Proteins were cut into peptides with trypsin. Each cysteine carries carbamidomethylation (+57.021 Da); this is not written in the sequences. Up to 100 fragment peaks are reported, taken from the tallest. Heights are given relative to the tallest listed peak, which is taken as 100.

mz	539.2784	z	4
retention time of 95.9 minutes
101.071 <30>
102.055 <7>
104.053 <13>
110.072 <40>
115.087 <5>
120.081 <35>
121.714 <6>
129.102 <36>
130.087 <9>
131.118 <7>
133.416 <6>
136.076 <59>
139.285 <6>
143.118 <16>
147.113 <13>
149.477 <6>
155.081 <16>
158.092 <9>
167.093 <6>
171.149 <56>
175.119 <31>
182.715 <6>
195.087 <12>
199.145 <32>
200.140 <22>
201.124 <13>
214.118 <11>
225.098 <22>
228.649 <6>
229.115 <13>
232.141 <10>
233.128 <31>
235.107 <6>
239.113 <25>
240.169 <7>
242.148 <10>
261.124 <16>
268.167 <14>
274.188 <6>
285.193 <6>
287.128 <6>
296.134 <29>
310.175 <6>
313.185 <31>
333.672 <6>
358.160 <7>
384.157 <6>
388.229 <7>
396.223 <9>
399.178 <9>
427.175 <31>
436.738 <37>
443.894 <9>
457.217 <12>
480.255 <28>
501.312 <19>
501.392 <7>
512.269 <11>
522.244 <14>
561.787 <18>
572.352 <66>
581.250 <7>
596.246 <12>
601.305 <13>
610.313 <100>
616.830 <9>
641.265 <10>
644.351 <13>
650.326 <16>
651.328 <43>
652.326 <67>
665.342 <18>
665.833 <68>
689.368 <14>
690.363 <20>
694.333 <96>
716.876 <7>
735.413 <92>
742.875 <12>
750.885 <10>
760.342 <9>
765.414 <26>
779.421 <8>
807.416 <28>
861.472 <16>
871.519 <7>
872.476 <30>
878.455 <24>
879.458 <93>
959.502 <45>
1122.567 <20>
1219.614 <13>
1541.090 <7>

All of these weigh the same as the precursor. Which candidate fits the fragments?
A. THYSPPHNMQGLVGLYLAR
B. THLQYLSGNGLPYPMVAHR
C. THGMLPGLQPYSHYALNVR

THGMLPGLQPYSHYALNVR (C).

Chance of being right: 0.99
Annotated peaks:
y10++ 610.31
b7 694.33
y6 735.41
y11-NH3++ 665.83
y5 572.35
imm(Y) 136.08
y8 959.50
imm(H) 110.07
y7++ 436.74
y1 175.12
int PY-CO 233.13
b4 427.18
imm(Q) 101.07
y7 872.48
b3 296.13
b8 807.42
y8++ 480.26
b2 239.11
int SH 225.10
y9 1122.57
y4 501.31
y11-H2O++ 665.34
y9++ 561.79
int PG 155.08
int PY 261.12
b5-H2O 522.24
int LPG 268.17
y10-H2O++ 601.31
imm(M) 104.05
y10 1219.61
int HG 195.09
int NV 214.12
int LQ 242.15
y13-NH3++ 750.89
int PGLQ 396.22
a4 399.18
y1-NH3 158.09
a8 779.42
y3 388.23
int YA 235.11
int HG-CO 167.09
y2 274.19